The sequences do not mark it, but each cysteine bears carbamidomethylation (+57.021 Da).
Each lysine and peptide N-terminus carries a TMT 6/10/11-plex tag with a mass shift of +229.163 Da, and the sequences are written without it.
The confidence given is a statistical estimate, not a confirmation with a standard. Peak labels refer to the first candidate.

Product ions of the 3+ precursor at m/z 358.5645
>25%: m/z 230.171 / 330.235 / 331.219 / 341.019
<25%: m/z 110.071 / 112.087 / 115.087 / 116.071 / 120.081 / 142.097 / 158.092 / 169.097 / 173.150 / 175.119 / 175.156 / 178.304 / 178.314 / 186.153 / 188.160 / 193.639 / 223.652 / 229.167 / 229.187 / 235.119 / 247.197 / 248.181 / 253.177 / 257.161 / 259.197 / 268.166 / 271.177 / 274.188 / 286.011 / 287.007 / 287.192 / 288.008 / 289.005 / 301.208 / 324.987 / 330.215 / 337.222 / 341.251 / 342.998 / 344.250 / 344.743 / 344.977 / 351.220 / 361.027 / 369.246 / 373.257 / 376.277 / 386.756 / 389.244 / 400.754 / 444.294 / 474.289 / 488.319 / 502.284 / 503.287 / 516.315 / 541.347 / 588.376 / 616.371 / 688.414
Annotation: 175.119: y1 | 274.188: y2 | 373.257: y3 | 444.294: y4 | 541.347: y5 | 271.177: y5^2+ | 688.414: y6 | 193.639: b1^2+ | 351.220: b4^2+ | 400.754: b5^2+ | 158.092: y1-NH3 | 257.161: y2-NH3 | 516.315: b2-NH3 | 112.087: immonium R-NH3 | 120.081: immonium F | 230.171: cleaved tag
Leading candidate: RFPAVVR [almost certain, 99%]
Modifications: only the fixed ones; Chemical formula: C47[13C]4H85N14[15N]O10; Error: +0.8 ppm; Matched intensity: 33%; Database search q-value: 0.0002; Order not shown by the fragments: none

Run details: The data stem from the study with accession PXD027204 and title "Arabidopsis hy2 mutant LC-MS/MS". The biological material was derived from Arabidopsis thaliana. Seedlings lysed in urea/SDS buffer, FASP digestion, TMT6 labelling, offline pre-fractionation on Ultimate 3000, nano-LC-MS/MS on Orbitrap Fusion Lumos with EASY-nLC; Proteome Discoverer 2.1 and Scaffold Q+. Experimental condition: strain: Col-4; material: seedlings; genotype: wild type; medium: half-strength Murashige and Skoog, 1% sucrose, agar; fraction: 5. Enzyme used for proteolysis: trypsin. Mass spectrometer: Orbitrap Fusion Lumos. Fragmentation method: HCD.